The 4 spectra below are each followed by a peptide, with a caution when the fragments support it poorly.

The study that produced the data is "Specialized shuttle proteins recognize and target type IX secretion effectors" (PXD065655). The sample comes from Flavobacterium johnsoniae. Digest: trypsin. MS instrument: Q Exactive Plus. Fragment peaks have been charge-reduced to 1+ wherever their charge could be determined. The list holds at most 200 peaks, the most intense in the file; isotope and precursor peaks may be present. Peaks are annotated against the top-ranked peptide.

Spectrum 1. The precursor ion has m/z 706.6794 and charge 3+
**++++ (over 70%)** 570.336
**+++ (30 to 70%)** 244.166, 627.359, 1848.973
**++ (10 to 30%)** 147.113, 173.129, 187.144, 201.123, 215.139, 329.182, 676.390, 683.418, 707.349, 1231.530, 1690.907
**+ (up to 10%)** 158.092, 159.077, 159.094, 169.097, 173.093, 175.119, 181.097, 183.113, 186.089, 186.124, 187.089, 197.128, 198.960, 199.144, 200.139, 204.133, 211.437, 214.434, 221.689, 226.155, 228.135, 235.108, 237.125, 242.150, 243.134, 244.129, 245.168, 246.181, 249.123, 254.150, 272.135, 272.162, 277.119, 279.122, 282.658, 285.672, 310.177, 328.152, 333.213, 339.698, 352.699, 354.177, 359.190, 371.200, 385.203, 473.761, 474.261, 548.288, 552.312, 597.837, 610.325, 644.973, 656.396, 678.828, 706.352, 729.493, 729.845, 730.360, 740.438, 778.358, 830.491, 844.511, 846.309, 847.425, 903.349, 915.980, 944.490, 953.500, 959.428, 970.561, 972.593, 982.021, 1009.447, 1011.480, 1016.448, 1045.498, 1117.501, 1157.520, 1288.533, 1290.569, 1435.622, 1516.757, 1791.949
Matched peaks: y1-NH3 (158.092) | a2 (173.129) | y1 (175.119) | b2-H2O (183.113) | b2 (201.123) | int. LSA-H2O (254.150) | int. LSA (272.162) | y5++ (285.672) | y5 (570.336) | y6 (683.418) | y7 (830.491) | b7 (903.349) | b11 (1288.533) | b12 (1435.622)
Interpretation: ISYDHDD[Carbamidomethyl]LSANFLPANLR (very low, 10%) / ISYD[Carbamidomethyl]HDDLSANFLPANLR (very low, 10%) / ISYDHD[Carbamidomethyl]DLSANFLPANLR (very low, 10%) / ISYDH[Carbamidomethyl]DDLSANFLPANLR (very low, 10%)
The site of the modification is ambiguous.
Observed mass: 2117.016 Da

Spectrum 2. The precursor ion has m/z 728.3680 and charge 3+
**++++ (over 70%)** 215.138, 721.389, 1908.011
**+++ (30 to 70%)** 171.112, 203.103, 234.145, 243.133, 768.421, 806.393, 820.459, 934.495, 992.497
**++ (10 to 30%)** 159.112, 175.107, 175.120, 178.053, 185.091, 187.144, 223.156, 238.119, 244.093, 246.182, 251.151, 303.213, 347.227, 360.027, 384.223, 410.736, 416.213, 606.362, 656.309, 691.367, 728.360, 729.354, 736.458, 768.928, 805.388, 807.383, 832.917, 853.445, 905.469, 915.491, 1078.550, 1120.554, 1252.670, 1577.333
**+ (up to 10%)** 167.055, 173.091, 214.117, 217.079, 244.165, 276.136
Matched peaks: a2 (223.156) | b2 (251.151) | b7++ (410.736) | b5 (606.362) | y6 (691.367) | b6 (721.389) | y7 (806.393) | b7 (820.459) | y8 (905.469) | b8 (934.495) | y9 (992.497) | b10 (1120.554)
Interpretation: HIELIDVNEGASVN[Deamidated]SNETIK (high, 95%)
Monoisotopic mass: 2182.0754 Da
Precursor error: +3.1 ppm
Bonds covered: 10 of 19
Taxon: Flavobacterium johnsoniae
Observed mass: 2182.082 Da
Residues whose order the peaks leave open: H1-I2, E3-I5, E9-G10, S15-K20

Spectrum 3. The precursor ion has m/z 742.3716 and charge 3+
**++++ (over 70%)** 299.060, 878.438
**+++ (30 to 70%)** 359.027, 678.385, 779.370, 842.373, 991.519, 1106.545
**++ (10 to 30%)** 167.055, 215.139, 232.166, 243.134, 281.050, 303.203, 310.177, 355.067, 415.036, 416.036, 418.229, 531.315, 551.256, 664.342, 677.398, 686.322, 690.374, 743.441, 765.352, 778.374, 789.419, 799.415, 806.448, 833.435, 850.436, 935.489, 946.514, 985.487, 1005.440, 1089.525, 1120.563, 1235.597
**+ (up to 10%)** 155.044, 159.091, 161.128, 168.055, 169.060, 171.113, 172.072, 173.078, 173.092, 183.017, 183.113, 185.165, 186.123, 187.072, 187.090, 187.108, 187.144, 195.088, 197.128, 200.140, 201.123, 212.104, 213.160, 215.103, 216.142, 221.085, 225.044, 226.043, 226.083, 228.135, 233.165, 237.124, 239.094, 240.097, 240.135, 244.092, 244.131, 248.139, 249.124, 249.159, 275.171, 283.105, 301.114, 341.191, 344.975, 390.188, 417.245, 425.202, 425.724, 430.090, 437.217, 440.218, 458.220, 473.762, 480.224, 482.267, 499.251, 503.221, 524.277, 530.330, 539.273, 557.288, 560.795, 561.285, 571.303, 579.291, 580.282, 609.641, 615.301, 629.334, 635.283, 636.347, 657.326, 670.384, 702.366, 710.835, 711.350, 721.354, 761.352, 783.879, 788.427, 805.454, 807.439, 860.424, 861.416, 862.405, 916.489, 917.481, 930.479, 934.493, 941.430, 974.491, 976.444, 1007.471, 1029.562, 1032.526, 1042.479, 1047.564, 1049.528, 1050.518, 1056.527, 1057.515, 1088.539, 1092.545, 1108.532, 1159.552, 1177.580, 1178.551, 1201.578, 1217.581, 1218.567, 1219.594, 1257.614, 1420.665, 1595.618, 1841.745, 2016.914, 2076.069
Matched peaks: a2 (187.108) | b2 (215.103) | y2 (310.177) | y3 (425.202) | b4-H2O (440.218) | b4 (458.220) | b8++ (473.762) | y8++ (503.221) | y4 (524.277) | b5-H2O (539.273) | b5 (557.288) | b6 (670.384) | y6-CH4SO (721.354) | y7-CH4SO (778.374) | b7 (833.435) | y7 (842.373) | y8-CH4SO (941.430) | b8 (946.514) | y8 (1005.440) | b9-H2O (1029.562) | y9-CH4SO (1042.479) | b9 (1047.564)
Interpretation: VDDKVLYLTATYGNM[Oxidation]VDYK with an M+1 precursor (high, 90%)
Monoisotopic mass: 2223.0769 Da
Bonds covered: 12 of 18
Observed mass: 2224.093 Da (M+1 peak)
Residues whose order the peaks leave open: V1-D2, D3-K4, A10-T11, G13-M15, Y18-K19

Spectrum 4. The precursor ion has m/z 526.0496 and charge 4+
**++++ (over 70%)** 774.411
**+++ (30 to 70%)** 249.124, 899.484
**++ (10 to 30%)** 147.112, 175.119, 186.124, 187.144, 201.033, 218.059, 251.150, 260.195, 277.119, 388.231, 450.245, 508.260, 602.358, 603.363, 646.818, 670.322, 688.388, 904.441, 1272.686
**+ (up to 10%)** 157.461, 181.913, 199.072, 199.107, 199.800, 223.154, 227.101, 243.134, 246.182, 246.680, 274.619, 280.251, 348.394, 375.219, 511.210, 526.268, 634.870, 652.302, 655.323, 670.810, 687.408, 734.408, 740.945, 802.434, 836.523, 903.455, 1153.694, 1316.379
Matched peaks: y1 (147.112) | y2 (246.182) | y8++ (450.245) | y12++ (634.870) | y6 (688.388) | y7 (802.434) | y8 (899.484)
Interpretation: AGQNVLHILAGKPNQ[Deamidated]AEIVK (low, 50%) / AGQNVLHILAGKPN[Deamidated]QAEIVK (low, 40%)
The site of the modification is ambiguous.
Taxon: Flavobacterium johnsoniae
Observed mass: 2100.169 Da